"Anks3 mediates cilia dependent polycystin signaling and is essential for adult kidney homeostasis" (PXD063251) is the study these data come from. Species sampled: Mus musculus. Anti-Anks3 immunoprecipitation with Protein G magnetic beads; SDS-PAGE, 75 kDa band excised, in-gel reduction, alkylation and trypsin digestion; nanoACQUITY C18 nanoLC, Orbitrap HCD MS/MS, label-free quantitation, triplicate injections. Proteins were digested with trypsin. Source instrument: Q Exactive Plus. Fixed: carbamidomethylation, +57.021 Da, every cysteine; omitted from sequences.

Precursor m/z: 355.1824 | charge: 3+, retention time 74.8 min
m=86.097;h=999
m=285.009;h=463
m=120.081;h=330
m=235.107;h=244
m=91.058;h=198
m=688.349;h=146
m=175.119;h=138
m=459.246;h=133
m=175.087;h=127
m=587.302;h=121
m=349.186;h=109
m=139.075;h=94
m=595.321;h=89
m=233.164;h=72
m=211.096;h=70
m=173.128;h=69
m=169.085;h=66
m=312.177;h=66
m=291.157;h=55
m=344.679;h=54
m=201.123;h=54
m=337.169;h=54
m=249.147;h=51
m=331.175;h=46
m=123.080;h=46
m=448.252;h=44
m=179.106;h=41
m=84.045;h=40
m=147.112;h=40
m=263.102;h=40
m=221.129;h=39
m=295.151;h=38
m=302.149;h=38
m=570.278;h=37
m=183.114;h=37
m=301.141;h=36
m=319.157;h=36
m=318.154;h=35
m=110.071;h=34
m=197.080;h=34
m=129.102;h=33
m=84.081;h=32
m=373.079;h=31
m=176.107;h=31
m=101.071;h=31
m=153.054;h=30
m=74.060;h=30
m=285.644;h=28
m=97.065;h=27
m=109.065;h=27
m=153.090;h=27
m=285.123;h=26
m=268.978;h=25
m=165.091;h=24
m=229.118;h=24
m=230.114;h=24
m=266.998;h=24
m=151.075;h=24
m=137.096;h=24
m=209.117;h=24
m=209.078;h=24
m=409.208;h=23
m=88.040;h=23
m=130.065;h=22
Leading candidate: LDFTQFHR
How sure: very strong
Mods: none
Explained intensity: 52%
Backbone bonds with an ion: 6 of 7
Protein: CBP80/20-dependent translation initiation factor (Ctif, Q6PEE2)
Position in protein: 120-127
Neutral mass: 1062.525 Da
Fragment matches: imm L/I 86.097, imm F 120.081, internal-DF-28 235.107, y5 688.349, y1 175.119, y3 459.246, y4 587.302, y2 312.177, y5(2+) 344.679, a2 201.123, imm Q-17 84.045, internal-DF 263.102, y2-17 295.151, y4-17 570.278, imm H 110.071, imm Q 101.071, imm T 74.060, y4-17(2+) 285.644, b2 229.118, internal-TQ 230.114, y6-18(2+) 409.208, imm D 88.040